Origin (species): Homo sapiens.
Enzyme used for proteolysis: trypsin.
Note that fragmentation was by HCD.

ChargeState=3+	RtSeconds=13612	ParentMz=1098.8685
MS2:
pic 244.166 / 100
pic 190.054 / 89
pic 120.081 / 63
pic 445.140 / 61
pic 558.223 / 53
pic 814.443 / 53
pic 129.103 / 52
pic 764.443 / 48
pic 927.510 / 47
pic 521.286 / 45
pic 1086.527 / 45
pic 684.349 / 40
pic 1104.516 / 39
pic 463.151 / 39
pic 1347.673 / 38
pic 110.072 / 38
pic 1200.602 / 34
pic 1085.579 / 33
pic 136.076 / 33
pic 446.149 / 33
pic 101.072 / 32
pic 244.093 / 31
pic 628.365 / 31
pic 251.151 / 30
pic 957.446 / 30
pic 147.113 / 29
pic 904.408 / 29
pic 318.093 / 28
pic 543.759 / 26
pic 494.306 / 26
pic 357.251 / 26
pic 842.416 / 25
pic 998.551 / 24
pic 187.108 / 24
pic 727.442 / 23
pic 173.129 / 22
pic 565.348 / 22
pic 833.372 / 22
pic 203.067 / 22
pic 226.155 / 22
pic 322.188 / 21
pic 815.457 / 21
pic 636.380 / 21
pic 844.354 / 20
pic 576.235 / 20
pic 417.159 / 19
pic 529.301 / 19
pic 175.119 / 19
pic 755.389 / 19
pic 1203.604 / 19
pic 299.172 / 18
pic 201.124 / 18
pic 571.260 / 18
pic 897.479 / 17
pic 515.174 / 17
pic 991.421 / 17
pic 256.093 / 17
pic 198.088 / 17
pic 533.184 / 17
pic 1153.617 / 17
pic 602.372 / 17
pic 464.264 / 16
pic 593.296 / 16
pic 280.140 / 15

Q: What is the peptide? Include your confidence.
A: (ac)-M(ox)DGTIKEALSVVSDDQSLFDSAYGAAAHLPK [0.99]

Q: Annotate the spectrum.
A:
Q immonium 101.072
H immonium 110.072
F immonium 120.081
y1-H2O+ 129.103
Y immonium 136.076
y1+ 147.113
int. LS-CO 173.129
int. SV 187.108
b1+ 190.054
int. LS 201.124
int. SD 203.067
y2-H2O+ 226.155
int. DQ 244.093
y2+ 244.166
int. HL 251.151
int. AAH 280.140
int. SDD 318.093
int. AHL 322.188
y3+ 357.251
int. VSDD 417.159
b4-H2O+ 445.140
int. SDDQ 446.149
b4+ 463.151
y4+ 494.306
b10-H2O++ 543.759
b5-H2O+ 558.223
y5+ 565.348
b5+ 576.235
b11-H2O++ 593.296
y6+ 636.380
y8+ 764.443
b7+ 833.372
b8+ 904.408
y9+ 927.510
y10+ 998.551
y11+ 1085.579
b10-H2O+ 1086.527
b10+ 1104.516
y12+ 1200.602
b11+ 1203.604
y13+ 1347.673

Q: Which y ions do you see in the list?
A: y1, y2, y3, y4, y5, y6, y8, y9, y10, y11, y12 and y13.